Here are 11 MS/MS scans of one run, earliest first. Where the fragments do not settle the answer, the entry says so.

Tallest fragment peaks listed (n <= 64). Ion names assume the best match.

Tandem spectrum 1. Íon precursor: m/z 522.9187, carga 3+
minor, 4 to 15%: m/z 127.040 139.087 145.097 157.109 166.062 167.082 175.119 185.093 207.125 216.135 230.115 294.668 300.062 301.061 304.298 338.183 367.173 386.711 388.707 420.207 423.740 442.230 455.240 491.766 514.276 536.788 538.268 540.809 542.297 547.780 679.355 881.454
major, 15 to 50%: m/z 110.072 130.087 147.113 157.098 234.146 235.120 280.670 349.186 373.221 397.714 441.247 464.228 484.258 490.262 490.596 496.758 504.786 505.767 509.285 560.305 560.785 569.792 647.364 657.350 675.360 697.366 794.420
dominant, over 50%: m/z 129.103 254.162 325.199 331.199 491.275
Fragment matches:
  147.113 y1 +K
  234.146 y2 +S
  331.199 y3 +P
  560.305 y5 +TQ
  697.366 y6 +H
  349.186 y6^2
  794.420 y7 +P
  397.714 y7^2
  881.454 y8 +S
  254.162 b2 +RP
  325.199 b3 +A
  129.103 y1-H2O
  130.087 y1-NH3
  216.135 y2-H2O
  157.098 y3-H2O^2
  441.247 y4-H2O
  442.230 y4-NH3
  542.297 y5-H2O
  679.355 y6-H2O
  388.707 y7-H2O^2
  491.275 b5-H3PO4
  294.668 b6-H3PO4^2
  675.360 b7-H3PO4
  338.183 b7-H3PO4^2
  386.711 b8-H3PO4^2
  455.240 b9-H3PO4^2
  505.767 b10-H3PO4^2
  569.792 b11-H3PO4^2
  490.262 prec-H3PO4^3
  167.082 int. PS-H2O
  185.093 int. PS
  207.125 int. PH-CO
  230.115 int. TQ
  235.120 int. PH
  367.173 int. HTQ
  464.228 int. PHTQ
  110.072 imm H
  490.596 prec-H3PO4^3 iso1
Candidate: RPAPS[Phospho]PSPHTQPSK
Estimated confidence: likely
Lower-ranked matches: RPAPSPS[Phospho]PHTQPSK (long shot)
Localization is not certain.
Source protein: Parafibromin (A0A913Y1I6)

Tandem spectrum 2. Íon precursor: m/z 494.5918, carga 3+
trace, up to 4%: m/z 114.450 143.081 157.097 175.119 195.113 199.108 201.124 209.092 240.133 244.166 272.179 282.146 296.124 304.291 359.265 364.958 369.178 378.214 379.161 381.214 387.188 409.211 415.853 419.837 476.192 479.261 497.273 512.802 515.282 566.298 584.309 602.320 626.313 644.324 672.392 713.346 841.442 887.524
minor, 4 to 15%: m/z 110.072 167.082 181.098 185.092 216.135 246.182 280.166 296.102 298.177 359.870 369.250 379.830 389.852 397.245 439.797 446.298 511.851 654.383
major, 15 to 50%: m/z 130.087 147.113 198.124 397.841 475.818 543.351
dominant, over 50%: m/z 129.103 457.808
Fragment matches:
  147.113 y1 +K
  246.182 y2 +V
  359.265 y3 +L
  446.298 y4 +S
  543.351 y5 +P
  272.179 y5^2
  672.392 y6 +E
  887.524 y8 +SK
  296.102 b2 +KS[Phospho]
  129.103 y1-H2O
  130.087 y1-NH3
  654.383 y6-H2O
  198.124 b2-H3PO4
  476.192 b4-H2O
  497.273 b5-H3PO4
  584.309 b6-H3PO4
  841.442 b8-H3PO4
  280.166 int. PSL-H2O
  298.177 int. PSL
  387.188 int. PTTS
  397.245 int. PSLV
  515.282 int. PTTSK
  644.324 int. PTTSKE
Candidate: KS[Phospho]PTTSKEPSLVK
Estimated confidence: likely
Lower-ranked matches: KSPTTS[Phospho]KEPSLVK (long shot); KSPT[Phospho]TSKEPSLVK (long shot)
Localization is not certain.

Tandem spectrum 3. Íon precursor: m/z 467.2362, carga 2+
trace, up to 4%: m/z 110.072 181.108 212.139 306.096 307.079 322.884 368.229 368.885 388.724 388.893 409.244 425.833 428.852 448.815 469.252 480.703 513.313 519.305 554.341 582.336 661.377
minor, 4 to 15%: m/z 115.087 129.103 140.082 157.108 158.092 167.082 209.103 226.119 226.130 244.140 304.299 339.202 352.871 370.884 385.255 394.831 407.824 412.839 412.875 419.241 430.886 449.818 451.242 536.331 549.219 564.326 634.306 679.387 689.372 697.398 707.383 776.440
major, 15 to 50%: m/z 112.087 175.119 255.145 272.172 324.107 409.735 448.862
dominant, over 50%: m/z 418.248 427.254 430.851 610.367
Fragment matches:
  175.119 y1 +R
  272.172 y2 +P
  385.255 y3 +I
  513.313 y4 +Q
  610.367 y5 +P
  324.107 b2 +RS[Phospho]
  549.219 b4 +PQ
  157.108 y1-H2O
  158.092 y1-NH3
  255.145 y2-NH3
  368.229 y3-NH3
  679.387 y6-H3PO4
  226.130 b2-H3PO4
  306.096 b2-H2O
  307.079 b2-NH3
  451.242 b4-H3PO4
  564.326 b5-H3PO4
  661.377 b6-H3PO4
  418.248 prec-H3PO4^2
  226.119 int. PQ
  339.202 int. PQI
  112.087 imm R-NH3
Candidate: RS[Phospho]PQIPR
Estimated confidence: near certain
Lower-ranked matches: none close
Modifications: phosphorylation on S2 | Bonds covered: 5 of 6 | Source protein: b(0,+)-type amino acid transporter 1 (A0A913X7I4) | Residues the ladder does not order: R1-S2

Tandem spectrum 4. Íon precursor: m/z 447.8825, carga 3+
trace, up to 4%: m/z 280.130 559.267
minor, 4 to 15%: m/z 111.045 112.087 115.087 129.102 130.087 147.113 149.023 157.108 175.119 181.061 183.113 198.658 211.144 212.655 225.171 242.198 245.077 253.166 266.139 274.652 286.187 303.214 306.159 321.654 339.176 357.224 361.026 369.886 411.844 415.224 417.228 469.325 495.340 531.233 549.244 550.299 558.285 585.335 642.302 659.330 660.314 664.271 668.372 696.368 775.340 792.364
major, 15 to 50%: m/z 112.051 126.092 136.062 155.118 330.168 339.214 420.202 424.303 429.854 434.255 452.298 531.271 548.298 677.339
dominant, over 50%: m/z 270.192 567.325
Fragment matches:
  147.113 y1 +K
  303.214 y2 +R
  434.255 y3 +M
  548.298 y4 +N
  274.652 y4^2
  677.339 y5 +E
  339.176 y5^2
  792.364 y6 +D
  270.192 b2 +RL
  129.102 y1-H2O
  130.087 y1-NH3
  286.187 y2-NH3
  417.228 y3-NH3
  531.271 y4-NH3
  266.139 y4-NH3^2
  659.330 y5-H2O
  660.314 y5-NH3
  330.168 y5-H2O^2
  775.340 y6-NH3
  253.166 b2-NH3
  339.214 b3-H3PO4
  452.298 b4-H3PO4
  567.325 b5-H3PO4
  696.368 b6-H3PO4
  242.198 a2
  415.224 prec-H3PO4^3
  245.077 int. DE
  531.233 int. ENMR
  112.087 imm R-NH3
Candidate: RLS[Phospho]LDENMRK
Estimated confidence: near certain
Lower-ranked matches: none close
Modifications: phosphorylation on S3 | Bonds covered: 7 of 9 | Source protein: LIM zinc-binding domain-containing protein (A0A913WS59) | Residues the ladder does not order: R1-L2, S3-L4

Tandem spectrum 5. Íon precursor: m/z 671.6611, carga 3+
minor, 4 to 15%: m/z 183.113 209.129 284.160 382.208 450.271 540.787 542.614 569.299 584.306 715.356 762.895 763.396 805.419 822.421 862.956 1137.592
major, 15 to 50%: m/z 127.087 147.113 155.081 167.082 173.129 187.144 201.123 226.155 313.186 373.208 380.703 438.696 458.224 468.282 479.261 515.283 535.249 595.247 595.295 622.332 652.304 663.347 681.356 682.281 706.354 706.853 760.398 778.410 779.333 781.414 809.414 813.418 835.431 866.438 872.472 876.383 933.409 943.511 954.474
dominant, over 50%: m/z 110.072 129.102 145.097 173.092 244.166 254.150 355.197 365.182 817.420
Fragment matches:
  147.113 y1 +K
  244.166 y2 +P
  595.247 y5 +PSS[Phospho]
  682.281 y6 +S
  779.333 y7 +P
  876.383 y8 +P
  438.696 y8^2
  933.409 y9 +G
  173.092 b2 +AT
  373.208 b4 +VT
  872.472 b8
  943.511 b9 +A
  540.787 b10^2 +H
  1137.592 b11 +G
  569.299 b11^2
  129.102 y1-H2O
  226.155 y2-H2O
  313.186 y3-H3PO4
  584.306 y6-H3PO4
  681.356 y7-H3PO4
  778.410 y8-H3PO4
  835.431 y9-H3PO4
  715.356 y14-H3PO4^2
  822.421 y16-H3PO4^2
  155.081 b2-H2O
  254.150 b3-H2O
  355.197 b4-H2O
  468.282 b5-H2O
  145.097 a2
  173.129 int. TV-CO
  183.113 int. TV-H2O
  201.123 int. TV
  458.224 int. KEEA
  110.072 imm H
Candidate: ATVTIKEEAHGPPSPSS[Phospho]PK
Estimated confidence: very likely
Lower-ranked matches: none close
Modifications: phosphorylation on S17 | Bonds covered: 11 of 18 | Residues the ladder does not order: A1-T2, V3-T4, I5-E8, P15-S17

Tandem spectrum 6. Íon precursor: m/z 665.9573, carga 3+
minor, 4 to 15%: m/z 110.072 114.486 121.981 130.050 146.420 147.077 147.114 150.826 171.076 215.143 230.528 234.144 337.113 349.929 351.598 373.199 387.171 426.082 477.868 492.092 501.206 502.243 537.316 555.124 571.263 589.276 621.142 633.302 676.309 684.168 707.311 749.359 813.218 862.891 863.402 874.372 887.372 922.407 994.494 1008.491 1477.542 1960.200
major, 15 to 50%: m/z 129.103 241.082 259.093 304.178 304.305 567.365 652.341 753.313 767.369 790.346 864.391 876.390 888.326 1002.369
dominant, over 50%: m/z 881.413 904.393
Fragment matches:
  147.114 y1 +K
  234.144 y2 +S
  537.316 y4 +RF
  652.341 y5 +D
  767.369 y6 +D
  881.413 y7 +N
  994.494 y8 +I
  304.178 b2 +RF
  888.326 b8
  1002.369 b9 +N
  129.103 y1-H2O
  749.359 y6-H2O
  863.402 y7-H2O
  864.391 y7-NH3
  373.199 b3-H3PO4
  502.243 b4-H3PO4
  589.276 b5-H3PO4
  676.309 b6-H3PO4
  790.346 b8-H3PO4
  904.393 b9-H3PO4
  876.390 b16-H3PO4^2
  633.302 prec-H3PO4^3
  501.206 int. NDDR
Candidate: RFS[Phospho]ESSGGNINDDRFSK
Estimated confidence: likely
Lower-ranked matches: RFSES[Phospho]SGGNINDDRFSK (long shot); RFSESS[Phospho]GGNINDDRFSK (long shot)
Localization is not certain.
Source protein: Bromodomain and PHD finger-containing protein (A0A913XNB9)

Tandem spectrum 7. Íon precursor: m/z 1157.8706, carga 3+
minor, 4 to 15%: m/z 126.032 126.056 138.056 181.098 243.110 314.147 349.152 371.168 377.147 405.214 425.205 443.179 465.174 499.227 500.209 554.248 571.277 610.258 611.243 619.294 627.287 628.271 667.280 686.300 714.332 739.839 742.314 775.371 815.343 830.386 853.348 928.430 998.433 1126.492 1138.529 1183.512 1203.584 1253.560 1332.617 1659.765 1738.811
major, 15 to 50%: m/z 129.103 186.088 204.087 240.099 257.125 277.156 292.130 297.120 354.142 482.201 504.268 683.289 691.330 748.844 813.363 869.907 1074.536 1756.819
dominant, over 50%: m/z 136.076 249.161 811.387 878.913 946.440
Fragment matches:
  504.268 y4
  619.294 y5 +D
  946.440 y8 +PTE
  1074.536 y9 +K
  1203.584 y10 +E
  1332.617 y11 +E
  1659.765 y14 +PTE
  830.386 y14^2
  1756.819 y15 +P
  878.913 y15^2
  277.156 b2 +LY
  405.214 b3 +Q
  775.371 b8
  928.430 y8-H2O
  1738.811 y15-H2O
  869.907 y15-H2O^2
  249.161 a2
  186.088 int. QG
  243.110 int. GGQ
  257.125 int. QQ
  292.130 int. YQ
  314.147 int. GQQ
  349.152 int. YQG
  371.168 int. GGQQ
  425.205 int. PPTE
  443.179 int. PTED
  554.248 int. PPTEE
  571.277 int. PTEDK
  683.289 int. PPTEEE
  686.300 int. PTEDKD
  714.332 int. PTEEEK
  136.076 imm Y
Candidate: LYQGAGGQQGGEQQQGGAPPTEEEKPTEDKDEL
Estimated confidence: very likely
Lower-ranked matches: none close
Modifications: none | Bonds covered: 11 of 32 | Source protein: Uncharacterized protein (A0A913YB00) | Residues the ladder does not order: L1-Y2, G4-Q8, Q9-A18, P20-E22, P26-E28, K30-L33

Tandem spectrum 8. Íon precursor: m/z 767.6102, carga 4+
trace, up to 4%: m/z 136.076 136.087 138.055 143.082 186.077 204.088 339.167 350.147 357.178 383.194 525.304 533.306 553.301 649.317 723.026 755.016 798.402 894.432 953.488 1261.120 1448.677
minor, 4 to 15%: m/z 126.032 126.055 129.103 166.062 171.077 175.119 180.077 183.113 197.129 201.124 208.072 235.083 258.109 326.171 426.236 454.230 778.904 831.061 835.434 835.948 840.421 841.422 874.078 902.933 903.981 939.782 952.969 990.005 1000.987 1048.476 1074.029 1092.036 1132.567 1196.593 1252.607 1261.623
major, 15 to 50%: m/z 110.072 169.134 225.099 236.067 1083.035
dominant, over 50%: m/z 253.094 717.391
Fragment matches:
  175.119 y1 +R
  533.306 y5
  717.391 y7 +PS
  649.317 y12^2
  952.969 y17^2
  755.016 y21^3
  253.094 b2 +DH
  350.147 b3 +P
  1048.476 b11
  778.904 y15-H3PO4^2
  903.981 y17-H3PO4^2
  990.005 y19-H3PO4^2
  1083.035 y21-H3PO4^2
  1132.567 y22-H3PO4^2
  1196.593 y24-H3PO4^2
  1261.120 y25-H3PO4^2
  235.083 b2-H2O
  225.099 a2
  169.134 int. PV-CO
  183.113 int. LS-H2O
  197.129 int. PV
  201.124 int. LS
  258.109 int. EGA
  326.171 int. PVE
  357.178 int. VEGA
  383.194 int. PVEG
  454.230 int. PVEGA
  553.301 int. PVEGAV
  110.072 imm H
  1261.623 y25-H3PO4^2 iso1
Candidate: DHPVEGAVGEGDHIEEVSGRVT[Phospho]PSGTLSR
Estimated confidence: toss-up
Lower-ranked matches: DHPVEGAVGEGDHIEEVS[Phospho]GRVTPSGTLSR (toss-up)
Localization is not certain.
Source protein: Rho GTPase-activating protein 39-like (A0A913X1T5)

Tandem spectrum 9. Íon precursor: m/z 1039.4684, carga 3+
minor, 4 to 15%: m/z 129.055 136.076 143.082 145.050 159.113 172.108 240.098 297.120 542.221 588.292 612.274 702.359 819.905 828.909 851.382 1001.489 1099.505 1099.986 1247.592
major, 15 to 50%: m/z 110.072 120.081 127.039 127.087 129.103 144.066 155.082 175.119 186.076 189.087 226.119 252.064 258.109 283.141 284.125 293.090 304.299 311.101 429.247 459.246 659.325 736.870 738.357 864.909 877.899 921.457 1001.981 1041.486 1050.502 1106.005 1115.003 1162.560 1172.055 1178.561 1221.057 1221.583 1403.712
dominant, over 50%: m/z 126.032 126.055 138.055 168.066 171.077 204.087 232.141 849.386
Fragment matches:
  175.119 y1 +R
  459.246 y3 +HF
  588.292 y4 +E
  659.325 y5 +A
  921.457 y7 +YV
  1050.502 y8 +E
  1178.561 y9 +Q
  1403.712 y11 +PK
  702.359 y11^2
  877.899 y14^2 +PSS[Phospho]
  189.087 b2 +TS
  736.870 y12-H3PO4^2
  828.909 y14-H3PO4^2
  171.077 b2-H2O
  258.109 b3-H2O
  110.072 imm H
  120.081 imm F
  136.076 imm Y
Candidate: TSSSGSAVIEGQEEPSS[Phospho]PKQEYVAEHFR
Estimated confidence: very likely
Lower-ranked matches: none close
Modifications: phosphorylation on S17 | Bonds covered: 10 of 27 | Source protein: Uncharacterized protein (A0A913Y7U2) | Residues the ladder does not order: T1-S2, S3-E14, P15-S17, P18-K19, Y22-V23, H26-F27

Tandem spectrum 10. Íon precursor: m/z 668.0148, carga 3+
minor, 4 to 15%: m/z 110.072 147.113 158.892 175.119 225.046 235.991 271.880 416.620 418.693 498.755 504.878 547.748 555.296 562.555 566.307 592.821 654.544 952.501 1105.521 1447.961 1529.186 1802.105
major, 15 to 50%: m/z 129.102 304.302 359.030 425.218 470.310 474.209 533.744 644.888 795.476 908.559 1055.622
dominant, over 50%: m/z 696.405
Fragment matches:
  175.119 y1 +R
  470.310 y4 +VPV
  696.405 y6 +PE
  795.476 y7 +V
  908.559 y8 +L
  1055.622 y9 +F
  474.209 b8^2
  547.748 b9^2 +F
  425.218 b8-H3PO4^2
  498.755 b9-H3PO4^2
  555.296 b10-H3PO4^2
  110.072 imm H
Candidate: RLSTGS[Phospho]HQFLVPEVPVR
Estimated confidence: toss-up
Lower-ranked matches: RLS[Phospho]TGSHQFLVPEVPVR (long shot); RLST[Phospho]GSHQFLVPEVPVR (long shot)
Localization is not certain.
Source protein: Transcription factor IIIB 90 kDa subunit (A0A913XXD6)

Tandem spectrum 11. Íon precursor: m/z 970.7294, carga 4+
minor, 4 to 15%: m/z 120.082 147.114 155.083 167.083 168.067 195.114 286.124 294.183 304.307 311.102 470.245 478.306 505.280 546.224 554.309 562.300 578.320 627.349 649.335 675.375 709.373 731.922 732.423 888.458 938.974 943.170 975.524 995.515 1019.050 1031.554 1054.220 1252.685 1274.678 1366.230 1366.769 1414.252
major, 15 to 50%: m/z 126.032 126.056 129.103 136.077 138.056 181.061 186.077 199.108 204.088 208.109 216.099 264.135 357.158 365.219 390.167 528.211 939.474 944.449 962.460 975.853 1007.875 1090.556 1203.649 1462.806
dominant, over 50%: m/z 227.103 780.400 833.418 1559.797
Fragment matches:
  147.114 y1 +K
  294.183 y2 +F
  505.280 y4 +PN
  562.300 y5 +G
  649.335 y6 +S
  833.418 y8 +PS
  962.460 y9 +E
  1090.556 y10 +K
  1203.649 y11 +I
  1274.678 y12 +A
  1559.797 y15 +PGM
  780.400 y15^2
  1019.050 y20^2
  1414.252 y28^2
  943.170 y28^3
  975.524 y29^3 +P
  1007.875 y30^3 +P
  216.099 b2 +SQ
  129.103 y1-H2O
  944.449 y9-H2O
  286.124 int. PGM
  357.158 int. PGMA
  365.219 int. APPV
  390.167 int. PEY
  470.245 int. PGMAI
  478.306 int. PPVAL
  120.082 imm F
  136.077 imm Y
  975.853 y29^3 iso1
Candidate: SQPEYSS[Phospho]PPPPSRPGQAPPVALPGMAIKEPSSGPNFK
Estimated confidence: toss-up
Lower-ranked matches: SQPEYS[Phospho]SPPPPSRPGQAPPVALPGMAIKEPSSGPNFK (long shot)
Localization is not certain.

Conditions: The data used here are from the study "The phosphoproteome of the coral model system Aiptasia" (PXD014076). The specimen is from Exaiptasia diaphana. Phosphoproteomics of the sea anemone Aiptasia comparing aposymbiotic (symbiont-free) and symbiotic anemones. Conditions of this sample: material: whole anemones; extract: TiO2 phosphopeptide enrichment after high pH fractionation. Digested with trypsin. Precursors were fragmented using HCD.